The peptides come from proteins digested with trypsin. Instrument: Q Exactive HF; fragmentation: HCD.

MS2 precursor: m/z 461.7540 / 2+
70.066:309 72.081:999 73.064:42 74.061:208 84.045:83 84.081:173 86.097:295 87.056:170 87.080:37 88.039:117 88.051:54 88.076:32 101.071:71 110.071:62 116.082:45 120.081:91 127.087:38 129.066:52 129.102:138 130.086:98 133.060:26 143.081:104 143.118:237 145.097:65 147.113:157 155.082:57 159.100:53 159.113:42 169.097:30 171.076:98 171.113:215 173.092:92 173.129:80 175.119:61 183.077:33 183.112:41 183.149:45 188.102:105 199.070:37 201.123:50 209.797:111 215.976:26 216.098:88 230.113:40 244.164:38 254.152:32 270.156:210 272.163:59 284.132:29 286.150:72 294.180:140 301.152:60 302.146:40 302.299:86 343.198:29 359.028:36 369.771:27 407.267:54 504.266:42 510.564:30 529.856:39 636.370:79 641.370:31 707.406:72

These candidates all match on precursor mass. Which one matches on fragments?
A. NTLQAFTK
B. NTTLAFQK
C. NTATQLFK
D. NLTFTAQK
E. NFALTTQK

NTATQLFK, labeled C.

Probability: 0.95
Ion assignments:
- T immonium, 74.061
- Q-NH3 immonium, 84.045
- K-NH3 immonium, 84.081
- L/I immonium, 86.097
- a1, 87.056
- Q immonium, 101.071
- F immonium, 120.081
- y1-H2O, 129.102
- y1-NH3, 130.086
- y1, 147.113
- a2, 188.102
- b2-NH3, 199.070
- b2, 216.098
- y2, 294.180
- int(ATQ), 301.152
- int(TQL), 343.198
- y3, 407.267
- y5, 636.370
- y6, 707.406